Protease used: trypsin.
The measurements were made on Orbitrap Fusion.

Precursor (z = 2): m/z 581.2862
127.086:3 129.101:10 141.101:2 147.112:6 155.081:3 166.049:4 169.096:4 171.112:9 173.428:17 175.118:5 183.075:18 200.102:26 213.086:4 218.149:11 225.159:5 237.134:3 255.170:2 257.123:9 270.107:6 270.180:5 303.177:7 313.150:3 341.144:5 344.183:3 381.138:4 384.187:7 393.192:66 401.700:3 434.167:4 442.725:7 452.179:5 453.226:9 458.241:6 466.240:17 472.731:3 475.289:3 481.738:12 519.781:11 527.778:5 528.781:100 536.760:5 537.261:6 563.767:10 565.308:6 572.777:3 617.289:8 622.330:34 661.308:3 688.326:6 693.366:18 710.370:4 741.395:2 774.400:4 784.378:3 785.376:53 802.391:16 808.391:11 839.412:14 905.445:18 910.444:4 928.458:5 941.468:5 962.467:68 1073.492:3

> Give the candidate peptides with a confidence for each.
AQGPDAGVYGAR (near certain, 99%)

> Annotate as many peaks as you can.
175.12 is y1 +R, 303.18 is y3 +GA, 466.24 is y4 +Y, 565.31 is y5 +V, 622.33 is y6 +G, 693.37 is y7 +A, 808.39 is y8 +D, 905.45 is y9 +P, 453.23 is y9++, 962.47 is y10 +G, 481.74 is y10++, 200.10 is b2 +AQ, 257.12 is b3 +G, 472.73 is y10-H2O++, 1073.49 is y11-NH3, 536.76 is y11-H2O++, 183.08 is b2-NH3, 452.18 is b5-NH3, 572.78 is prec-NH3++, 270.11 is internal-GPD, 341.14 is internal-GPDA, 537.26 is y11-H2O++ 13C